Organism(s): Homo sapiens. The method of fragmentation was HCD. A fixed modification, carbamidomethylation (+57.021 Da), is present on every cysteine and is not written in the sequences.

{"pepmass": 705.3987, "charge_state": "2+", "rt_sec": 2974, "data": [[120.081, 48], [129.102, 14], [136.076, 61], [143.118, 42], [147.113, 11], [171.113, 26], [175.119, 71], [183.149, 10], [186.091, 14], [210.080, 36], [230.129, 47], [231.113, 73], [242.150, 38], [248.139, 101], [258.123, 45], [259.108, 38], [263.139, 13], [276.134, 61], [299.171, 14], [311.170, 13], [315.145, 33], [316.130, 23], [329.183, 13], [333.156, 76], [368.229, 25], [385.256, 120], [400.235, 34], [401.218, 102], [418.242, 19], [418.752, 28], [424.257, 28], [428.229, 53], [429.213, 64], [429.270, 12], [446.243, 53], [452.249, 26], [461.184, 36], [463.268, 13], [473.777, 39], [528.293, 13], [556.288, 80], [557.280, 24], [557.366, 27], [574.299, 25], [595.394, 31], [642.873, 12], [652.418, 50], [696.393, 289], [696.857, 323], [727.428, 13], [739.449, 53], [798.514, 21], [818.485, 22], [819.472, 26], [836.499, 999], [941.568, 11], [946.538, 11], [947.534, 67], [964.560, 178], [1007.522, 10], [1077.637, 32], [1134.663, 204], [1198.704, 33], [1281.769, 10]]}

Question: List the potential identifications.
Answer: QFGLQPSGPLPLR
Estimated confidence: confident, 99%
Alternative assignments: n/a

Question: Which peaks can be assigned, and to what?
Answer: 120.081 -> imm F; 143.118 -> int(GL-CO); 171.113 -> int(GL); 175.119 -> y1+; 242.150 -> int(LQ); 248.139 -> a2+; 258.123 -> b2-H2O+; 259.108 -> b2-NH3+; 276.134 -> b2+; 299.171 -> int(GLQ); 315.145 -> b3-H2O+; 316.130 -> b3-NH3+; 333.156 -> b3+; 368.229 -> y3-NH3+; 385.256 -> y3+; 418.242 -> a4+; 418.752 -> y8++; 428.229 -> b4-H2O+; 429.213 -> b4-NH3+; 446.243 -> b4+; 452.249 -> int(PSGPL); 473.777 -> y9-H2O++; 556.288 -> b5-H2O+; 557.280 -> b5-NH3+; 574.299 -> b5+; 595.394 -> y5+; 652.418 -> y6+; 696.393 -> precursor-H2O++; 739.449 -> y7+; 818.485 -> y8-H2O+; 819.472 -> y8-NH3+; 836.499 -> y8+; 946.538 -> y9-H2O+; 947.534 -> y9-NH3+; 964.560 -> y9+; 1007.522 -> b10-H2O+; 1077.637 -> y10+; 1134.663 -> y11+